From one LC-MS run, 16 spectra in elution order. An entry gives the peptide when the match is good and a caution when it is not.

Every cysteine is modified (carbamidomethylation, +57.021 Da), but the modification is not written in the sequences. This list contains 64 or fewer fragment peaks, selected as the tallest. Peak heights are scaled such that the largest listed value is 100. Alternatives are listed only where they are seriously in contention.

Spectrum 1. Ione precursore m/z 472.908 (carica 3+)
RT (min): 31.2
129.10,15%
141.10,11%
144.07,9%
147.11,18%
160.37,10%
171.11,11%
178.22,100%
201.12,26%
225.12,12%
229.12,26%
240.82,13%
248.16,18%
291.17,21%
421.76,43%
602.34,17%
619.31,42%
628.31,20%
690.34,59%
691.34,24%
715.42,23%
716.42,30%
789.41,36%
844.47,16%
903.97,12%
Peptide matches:
- GK(gg)QAEVANQETK, probability 0.90
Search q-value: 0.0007 | From protein: Non-histone chromosomal protein HMG-14 (HMGN1, P05114)
Peak annotations: 129.10 y1-H2O, 147.11 y1, 248.16 y2, 619.31 y5, 628.31 b5, 690.34 y6, 789.41 y7

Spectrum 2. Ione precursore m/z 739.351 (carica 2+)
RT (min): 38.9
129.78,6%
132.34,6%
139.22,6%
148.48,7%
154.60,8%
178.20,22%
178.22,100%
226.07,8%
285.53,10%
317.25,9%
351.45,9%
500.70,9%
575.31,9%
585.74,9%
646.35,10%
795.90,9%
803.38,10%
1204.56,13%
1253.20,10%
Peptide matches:
- AAMDNSEIAGEK(gg)K, probability 0.80
- AAMDNSEIAGEKK(gg), probability 0.10
The doubt is over which residue is modified.
From protein: MICOS complex subunit MIC60 (IMMT, Q16891)
Peak annotations, taking the likeliest candidate: 575.31 y4, 646.35 y5, 1204.56 y10

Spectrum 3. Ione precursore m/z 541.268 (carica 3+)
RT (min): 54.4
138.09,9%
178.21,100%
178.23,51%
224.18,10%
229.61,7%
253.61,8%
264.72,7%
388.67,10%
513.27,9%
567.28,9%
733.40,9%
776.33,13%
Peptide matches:
- K(gg)ETLFIPCENEK, probability 0.60
- something else, probability 0.40
Peak annotations: 388.67 y6++, 733.40 b5, 776.33 y6

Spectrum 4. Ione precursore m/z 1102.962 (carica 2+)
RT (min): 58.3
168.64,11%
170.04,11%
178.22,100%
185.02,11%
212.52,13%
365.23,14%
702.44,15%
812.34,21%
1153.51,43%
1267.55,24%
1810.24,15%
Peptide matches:
- ETMCSSK(gg)NPIMSQCFDR, probability 0.60
- something else, probability 0.40
Peak annotations: 812.34 y6, 1153.51 y9, 1267.55 y10

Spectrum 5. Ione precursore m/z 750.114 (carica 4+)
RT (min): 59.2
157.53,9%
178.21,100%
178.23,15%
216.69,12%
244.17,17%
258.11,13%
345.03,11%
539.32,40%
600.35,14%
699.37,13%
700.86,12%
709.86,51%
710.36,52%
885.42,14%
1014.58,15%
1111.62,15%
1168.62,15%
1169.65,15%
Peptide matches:
- K(gg)EQTLQGAEEDEDLEGPPSYKPPTPK, probability 0.60
- something else, probability 0.40
Peak annotations: 244.17 y2, 258.11 internal GAE, 539.32 y5, 885.42 y16++, 1014.58 y9, 1111.62 y10, 1168.62 y11

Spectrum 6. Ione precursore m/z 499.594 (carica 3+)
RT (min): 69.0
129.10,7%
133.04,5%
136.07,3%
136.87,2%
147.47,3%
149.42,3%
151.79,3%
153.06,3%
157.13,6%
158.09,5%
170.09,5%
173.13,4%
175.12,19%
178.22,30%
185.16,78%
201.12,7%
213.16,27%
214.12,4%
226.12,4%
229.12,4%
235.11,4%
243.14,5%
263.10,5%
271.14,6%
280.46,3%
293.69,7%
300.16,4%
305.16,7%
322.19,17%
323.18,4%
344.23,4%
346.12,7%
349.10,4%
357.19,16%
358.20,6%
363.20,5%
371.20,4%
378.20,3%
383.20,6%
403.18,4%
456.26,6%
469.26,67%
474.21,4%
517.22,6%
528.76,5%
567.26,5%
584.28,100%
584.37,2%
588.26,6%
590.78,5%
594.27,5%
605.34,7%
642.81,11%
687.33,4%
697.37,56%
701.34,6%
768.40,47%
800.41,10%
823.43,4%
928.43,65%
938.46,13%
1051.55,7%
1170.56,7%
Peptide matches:
- LVNK(gg)CALDFFR, probability 0.99
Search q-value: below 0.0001 | From protein: NADH dehydrogenase [ubiquinone] 1 alpha subcomplex subunit 8 (NDUFA8, P51970)
Peak annotations: 133.04 imm. C(cam), 158.09 y1-NH3, 175.12 y1, 185.16 a2, 201.12 internal LD-CO, 213.16 b2, 214.12 internal VN, 229.12 internal LD, 235.11 internal DF-CO, 263.10 internal DF, 305.16 y2-NH3, 322.19 y2, 357.19 internal NK(gg), 403.18 internal K(gg)C, 456.26 internal VNK(gg), 469.26 y3, 474.21 internal K(gg)CA, 517.22 internal NK(gg)C, 567.26 y4-NH3, 584.28 y4, 642.81 y9++, 697.37 y5, 768.40 y6, 800.41 b6, 928.43 y7

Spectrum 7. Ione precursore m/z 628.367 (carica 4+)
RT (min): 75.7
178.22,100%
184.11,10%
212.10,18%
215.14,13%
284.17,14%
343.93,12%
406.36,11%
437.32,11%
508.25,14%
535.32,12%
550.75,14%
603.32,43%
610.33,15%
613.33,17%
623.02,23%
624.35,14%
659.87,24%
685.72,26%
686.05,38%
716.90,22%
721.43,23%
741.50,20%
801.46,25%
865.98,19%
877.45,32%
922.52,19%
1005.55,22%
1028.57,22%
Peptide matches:
- REVEVK(gg)LTPLILKPFGNSISR, probability 0.60
- something else, probability 0.40
Peak annotations: 184.11 b3-H2O++, 613.33 b5, 721.43 y13++, 877.45 y8, 1005.55 y9

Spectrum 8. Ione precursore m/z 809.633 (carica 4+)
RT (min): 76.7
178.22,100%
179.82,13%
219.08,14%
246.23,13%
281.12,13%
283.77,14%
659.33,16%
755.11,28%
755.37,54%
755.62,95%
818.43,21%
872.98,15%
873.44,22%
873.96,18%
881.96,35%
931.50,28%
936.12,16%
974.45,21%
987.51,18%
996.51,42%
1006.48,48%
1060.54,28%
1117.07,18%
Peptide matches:
- MSPDEGQEELEEVQAELKK(gg)KDEEFQR, probability 0.20
- MSPDEGQEELEEVQAELK(gg)KKDEEFQR, probability 0.20
- MSPDEGQEELEEVQAELKKK(gg)DEEFQR, probability 0.15
- something else, probability 0.45
The doubt is over which residue is modified.
Peak annotations, taking the likeliest candidate: 219.08 b2, 873.44 y13-NH3++, 881.96 y13++, 931.50 y14++, 987.51 y15-NH3++, 1006.48 y24+++, 1060.54 y16++, 1117.07 y17++

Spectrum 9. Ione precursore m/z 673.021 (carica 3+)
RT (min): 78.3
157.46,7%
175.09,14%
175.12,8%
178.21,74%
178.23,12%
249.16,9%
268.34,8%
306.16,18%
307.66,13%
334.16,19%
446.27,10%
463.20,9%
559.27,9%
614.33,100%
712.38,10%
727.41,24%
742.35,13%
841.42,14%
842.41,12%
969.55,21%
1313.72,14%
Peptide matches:
- FWEIQGSSLK(gg)IPNVER, probability 0.90
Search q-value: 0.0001
Peak annotations: 175.12 y1, 306.16 a2, 307.66 y5++, 334.16 b2, 463.20 b3, 614.33 y5, 712.38 y12-H2O++, 727.41 y6, 969.55 y7, 1313.72 y11

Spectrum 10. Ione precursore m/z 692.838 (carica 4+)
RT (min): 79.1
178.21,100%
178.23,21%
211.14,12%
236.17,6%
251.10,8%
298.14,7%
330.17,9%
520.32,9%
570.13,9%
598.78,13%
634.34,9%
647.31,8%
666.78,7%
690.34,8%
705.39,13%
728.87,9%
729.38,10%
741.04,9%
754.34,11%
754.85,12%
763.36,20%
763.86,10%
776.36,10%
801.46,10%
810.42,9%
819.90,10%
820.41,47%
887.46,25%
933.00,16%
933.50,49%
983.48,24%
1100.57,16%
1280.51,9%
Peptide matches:
- DSIEKEHVEEISELFYDAK(gg)SSAK, probability 0.75
- DSIEKEHVEEISELFYDAKSSAK(gg), probability 0.15
The doubt is over which residue is modified.
From protein: RuvB-like 1 (RUVBL1, Q9Y265)
Peak annotations, taking the likeliest candidate: 298.14 b3-H2O, 330.17 internal SIE, 598.78 b10++, 634.34 y5, 705.39 y6, 754.34 b13-H2O++, 754.85 b13-NH3++, 763.36 b13++, 819.90 b14++, 820.41 y7, 983.48 y8

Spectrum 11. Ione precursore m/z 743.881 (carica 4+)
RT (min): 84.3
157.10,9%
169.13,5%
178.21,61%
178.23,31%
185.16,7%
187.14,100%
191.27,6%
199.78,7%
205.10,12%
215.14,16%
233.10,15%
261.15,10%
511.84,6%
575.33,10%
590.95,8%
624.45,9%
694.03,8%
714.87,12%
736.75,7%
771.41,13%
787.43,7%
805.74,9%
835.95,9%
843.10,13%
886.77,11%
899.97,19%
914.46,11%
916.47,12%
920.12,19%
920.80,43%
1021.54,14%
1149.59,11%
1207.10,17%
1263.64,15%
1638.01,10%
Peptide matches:
- TITMLDEQK(gg)EQLNRIEEGLDQINK, probability 0.90
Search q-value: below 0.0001 | From protein: Synaptosomal-associated protein 23 (SNAP23, O00161)
Peak annotations: 187.14 a2, 205.10 internal TM-CO, 215.14 b2, 233.10 internal TM, 261.15 y2, 714.87 y12++, 771.41 y13++, 787.43 y7, 899.97 y15++, 916.47 y8, 920.12 y22+++, 1149.59 y18++, 1207.10 y19++, 1263.64 y20++

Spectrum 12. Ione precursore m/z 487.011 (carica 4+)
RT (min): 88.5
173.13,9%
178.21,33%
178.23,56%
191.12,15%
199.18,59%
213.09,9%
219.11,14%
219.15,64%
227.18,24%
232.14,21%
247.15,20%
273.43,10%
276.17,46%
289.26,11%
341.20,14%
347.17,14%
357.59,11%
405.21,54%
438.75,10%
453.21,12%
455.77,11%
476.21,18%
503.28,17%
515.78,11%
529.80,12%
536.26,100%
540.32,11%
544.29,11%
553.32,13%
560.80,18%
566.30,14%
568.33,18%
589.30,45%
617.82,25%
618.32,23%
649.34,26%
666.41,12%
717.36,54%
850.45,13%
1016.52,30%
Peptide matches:
- FVSLDHIK(gg)ELLMETR, probability 0.90
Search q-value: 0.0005 | From protein: DNA excision repair protein ERCC-6-like (ERCC6L, Q2NKX8)
Peak annotations: 219.15 a2, 247.15 b2, 276.17 y2, 405.21 y3, 453.21 internal SLDH, 536.26 y4, 649.34 y5

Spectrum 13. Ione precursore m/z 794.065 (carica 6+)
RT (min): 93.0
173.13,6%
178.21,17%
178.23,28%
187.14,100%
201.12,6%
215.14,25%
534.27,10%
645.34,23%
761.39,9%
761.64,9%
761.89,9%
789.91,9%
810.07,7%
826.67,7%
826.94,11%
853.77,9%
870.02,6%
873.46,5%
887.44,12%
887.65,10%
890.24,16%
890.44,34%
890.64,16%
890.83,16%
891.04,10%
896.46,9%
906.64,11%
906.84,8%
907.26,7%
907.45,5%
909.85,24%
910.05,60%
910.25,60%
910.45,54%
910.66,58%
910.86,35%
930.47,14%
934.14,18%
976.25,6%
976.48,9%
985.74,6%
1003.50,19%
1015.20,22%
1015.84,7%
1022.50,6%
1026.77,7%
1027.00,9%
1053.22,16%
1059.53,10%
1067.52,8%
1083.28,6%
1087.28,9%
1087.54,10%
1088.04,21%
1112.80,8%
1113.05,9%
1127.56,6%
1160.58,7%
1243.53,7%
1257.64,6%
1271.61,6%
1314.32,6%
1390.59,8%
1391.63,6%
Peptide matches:
- TIVTNEYMK(gg)DDFFIKIETWHKPDLGTLENVHGLDPNTWK, probability 0.65
- TIVTNEYMKDDFFIK(gg)IETWHKPDLGTLENVHGLDPNTWK, probability 0.10
- TIVTNEYMKDDFFIKIETWHK(gg)PDLGTLENVHGLDPNTWK, probability 0.10
The doubt is over which residue is modified.
From protein: Phosphatidylinositol transfer protein beta isoform (PITPNB, P48739)
Peak annotations, taking the likeliest candidate: 187.14 a2, 215.14 b2, 534.27 y9++, 645.34 y5, 761.89 y13++, 873.46 y7, 896.46 y23+++, 930.47 y8, 934.14 y24+++, 1003.50 y18++, 1067.52 y9, 1127.56 y20-NH3++, 1160.58 b28+++

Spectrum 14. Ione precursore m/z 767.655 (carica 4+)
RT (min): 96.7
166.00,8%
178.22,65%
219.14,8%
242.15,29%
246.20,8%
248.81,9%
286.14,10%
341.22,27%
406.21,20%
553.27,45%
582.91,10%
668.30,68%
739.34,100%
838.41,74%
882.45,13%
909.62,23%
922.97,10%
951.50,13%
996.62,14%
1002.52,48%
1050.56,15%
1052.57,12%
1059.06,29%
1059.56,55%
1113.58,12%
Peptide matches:
- LQVVAK(gg)DIADTYKVETDIIVADFSSGR, probability 0.50
- LQVVAKDIADTYK(gg)VETDIIVADFSSGR, probability 0.40
The doubt is over which residue is modified.
From protein: Inactive hydroxysteroid dehydrogenase-like protein 1 (HSDL1, Q3SXM5)
Peak annotations, taking the likeliest candidate: 242.15 b2, 286.14 internal VAD, 341.22 b3, 406.21 y4, 553.27 y5, 668.30 y6, 739.34 y7, 838.41 y8, 951.50 y9, 1002.52 b17++, 1050.56 b18-NH3++, 1059.06 b18++, 1059.56 b18++ isotope

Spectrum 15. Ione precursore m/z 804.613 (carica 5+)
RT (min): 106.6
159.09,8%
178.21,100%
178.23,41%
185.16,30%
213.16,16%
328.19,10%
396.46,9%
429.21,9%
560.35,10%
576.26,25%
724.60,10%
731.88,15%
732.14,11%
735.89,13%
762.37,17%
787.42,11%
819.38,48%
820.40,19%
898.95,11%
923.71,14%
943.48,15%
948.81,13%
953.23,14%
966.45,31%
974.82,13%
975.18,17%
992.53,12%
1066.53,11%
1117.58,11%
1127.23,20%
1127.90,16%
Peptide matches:
- IVDAK(gg)AIFTGHSAVVEDVAWHLLHESLFGSVADDQK, probability 0.60
- something else, probability 0.40
Peak annotations: 159.09 imm. W, 185.16 a2, 213.16 b2, 328.19 b3, 429.21 internal DAK(gg), 576.26 y5, 762.37 y7, 819.38 y8, 966.45 y9

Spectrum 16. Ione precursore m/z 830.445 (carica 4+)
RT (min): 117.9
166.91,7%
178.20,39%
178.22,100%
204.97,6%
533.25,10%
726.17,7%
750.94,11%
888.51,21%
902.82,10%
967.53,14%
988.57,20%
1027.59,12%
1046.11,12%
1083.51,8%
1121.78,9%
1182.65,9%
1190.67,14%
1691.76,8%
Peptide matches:
- (ac)-MFKNTFQSGFLSILYSIGSKPLQIWDKK, probability 0.60
- something else, probability 0.40
Peak annotations: 533.25 b9-H2O++, 888.51 y15++, 988.57 y17++, 1027.59 y8, 1083.51 b9, 1190.67 y21++

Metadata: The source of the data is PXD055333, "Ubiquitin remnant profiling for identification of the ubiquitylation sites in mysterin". Source species: Homo sapiens. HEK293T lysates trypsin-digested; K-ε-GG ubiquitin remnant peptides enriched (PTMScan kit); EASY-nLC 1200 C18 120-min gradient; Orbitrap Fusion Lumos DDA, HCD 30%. Recorded for this sample: strain: HEK293T; material: cells; genotype: mysterin RING finger and RZ finger mutant (H4014N/H4509A) overexpression; extract: K-ε-GG ubiquitin remnant peptide enrichment. Proteolysis was carried out with trypsin. Data were collected with HCD fragmentation on Orbitrap Fusion Lumos.